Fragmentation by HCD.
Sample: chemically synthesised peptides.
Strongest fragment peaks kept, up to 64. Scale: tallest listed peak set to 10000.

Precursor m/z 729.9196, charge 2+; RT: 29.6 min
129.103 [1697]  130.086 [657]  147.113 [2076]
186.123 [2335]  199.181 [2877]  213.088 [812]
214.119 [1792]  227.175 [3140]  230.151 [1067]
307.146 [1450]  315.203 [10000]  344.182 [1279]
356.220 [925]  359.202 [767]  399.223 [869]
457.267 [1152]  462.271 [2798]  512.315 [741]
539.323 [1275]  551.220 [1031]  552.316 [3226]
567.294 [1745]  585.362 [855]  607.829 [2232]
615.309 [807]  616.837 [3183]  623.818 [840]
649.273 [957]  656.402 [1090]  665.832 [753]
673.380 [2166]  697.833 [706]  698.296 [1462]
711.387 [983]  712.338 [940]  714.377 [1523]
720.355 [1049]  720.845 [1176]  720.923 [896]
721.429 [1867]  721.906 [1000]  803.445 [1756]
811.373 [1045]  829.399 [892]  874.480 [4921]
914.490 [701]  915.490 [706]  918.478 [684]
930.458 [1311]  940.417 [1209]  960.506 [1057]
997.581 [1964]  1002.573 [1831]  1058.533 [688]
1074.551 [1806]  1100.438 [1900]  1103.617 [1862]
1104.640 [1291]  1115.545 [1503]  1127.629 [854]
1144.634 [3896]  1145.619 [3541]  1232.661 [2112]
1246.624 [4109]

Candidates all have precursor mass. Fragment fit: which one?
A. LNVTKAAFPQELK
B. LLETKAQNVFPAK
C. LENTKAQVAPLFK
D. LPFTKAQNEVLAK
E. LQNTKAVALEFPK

The peptide is LLETKAQNVFPAK (B). The b and y ion matches total 2 for A, 18 for B, 2 for C, 2 for D and 2 for E.

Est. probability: 99%
Peak identities: y1-H2O 129.103 | y1-NH3 130.086 | y1 147.113 | int(NV-CO) 186.123 | a2 199.181 | int(NV) 214.119 | b2 227.175 | int(TK) 230.151 | y3 315.203 | int(LET) 344.182 | b3 356.220 | b4 457.267 | y4 462.271 | y10^2 552.316 | b5 585.362 | y11-H2O^2 607.829 | y11^2 616.837 | b6 656.402 | y12^2 673.380 | precursor-H2O^2 720.923 | y7 803.445 | y8 874.480 | b9 997.581 | y9 1002.573 | y10 1103.617 | b10 1144.634 | y11 1232.661